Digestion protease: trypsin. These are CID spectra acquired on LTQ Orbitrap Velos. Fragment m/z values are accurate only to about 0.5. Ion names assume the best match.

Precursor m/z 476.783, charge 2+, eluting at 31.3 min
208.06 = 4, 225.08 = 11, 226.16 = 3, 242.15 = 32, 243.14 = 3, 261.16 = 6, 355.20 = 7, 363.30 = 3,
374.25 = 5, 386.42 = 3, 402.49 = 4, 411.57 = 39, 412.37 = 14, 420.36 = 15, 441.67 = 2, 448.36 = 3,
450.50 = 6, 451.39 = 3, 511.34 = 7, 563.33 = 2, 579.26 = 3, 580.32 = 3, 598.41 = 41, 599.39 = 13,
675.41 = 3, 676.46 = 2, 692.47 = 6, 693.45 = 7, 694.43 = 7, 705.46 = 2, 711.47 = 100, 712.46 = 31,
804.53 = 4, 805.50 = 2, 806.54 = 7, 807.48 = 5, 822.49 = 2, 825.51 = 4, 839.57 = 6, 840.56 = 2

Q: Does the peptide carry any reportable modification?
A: No.

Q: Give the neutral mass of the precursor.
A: Taking the proton mass 1.00728 off the m/z and then multiplying by 2 gives 951.551 Da.

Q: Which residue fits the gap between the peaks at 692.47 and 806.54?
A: gap=114.07; residue=asparagine (N); residue mass=114.04

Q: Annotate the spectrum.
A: 711.47: y6; 598.41: y5; 242.15: b2; 712.46: y6 M+1; 420.36: y7²⁺; 599.39: y5 M+1; 225.08: b2-NH3; 806.54: b7; 693.45: y6-H2O; 511.34: y4; 355.20: b3; 839.57: y7; 692.47: b6; 261.16: y2; 374.25: y3; 807.48: b7 M+1; 675.41: b6-NH3; 840.56: y7 M+1; 822.49: y7-NH3

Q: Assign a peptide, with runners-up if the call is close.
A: {"IQISHLNK": 0.99}

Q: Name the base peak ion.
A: m/z 711.47 = y6; the last 6 residues (ISHLNK), charge 1+.